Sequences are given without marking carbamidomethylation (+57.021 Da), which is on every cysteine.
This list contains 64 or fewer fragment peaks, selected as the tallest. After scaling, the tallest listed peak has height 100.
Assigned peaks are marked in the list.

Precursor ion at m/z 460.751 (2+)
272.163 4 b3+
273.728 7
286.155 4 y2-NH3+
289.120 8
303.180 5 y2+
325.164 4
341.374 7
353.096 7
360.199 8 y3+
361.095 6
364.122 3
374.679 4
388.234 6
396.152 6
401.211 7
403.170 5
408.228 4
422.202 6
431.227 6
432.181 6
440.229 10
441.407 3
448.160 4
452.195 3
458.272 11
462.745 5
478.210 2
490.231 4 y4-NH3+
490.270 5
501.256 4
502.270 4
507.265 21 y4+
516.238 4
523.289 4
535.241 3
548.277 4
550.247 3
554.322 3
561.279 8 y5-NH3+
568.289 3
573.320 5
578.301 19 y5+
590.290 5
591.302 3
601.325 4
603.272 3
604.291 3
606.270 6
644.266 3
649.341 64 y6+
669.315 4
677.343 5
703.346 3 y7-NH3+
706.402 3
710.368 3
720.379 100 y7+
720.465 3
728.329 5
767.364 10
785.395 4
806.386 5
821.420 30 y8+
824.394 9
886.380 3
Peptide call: VTAAAFGQR
Chance of being right: 99%
Modified residues: none
Elemental formula: C40H65N13O12
Share of listed intensity explained: 52%
Protein: Ribosomal RNA small subunit methyltransferase A (rsmA, Q9A7N5)
Residues: 201-209
Taxon: Caulobacter vibrioides
Precursor neutral mass: 919.487 Da
Stretches of unproven order: Q8-R9

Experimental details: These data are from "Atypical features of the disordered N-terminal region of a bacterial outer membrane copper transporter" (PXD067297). The sample originates from Caulobacter vibrioides NA1000. Recorded for this sample: strain: NA1000; medium: PYE. Peptides were produced with trypsin as the protease. MS/MS acquired on timsTOF Pro.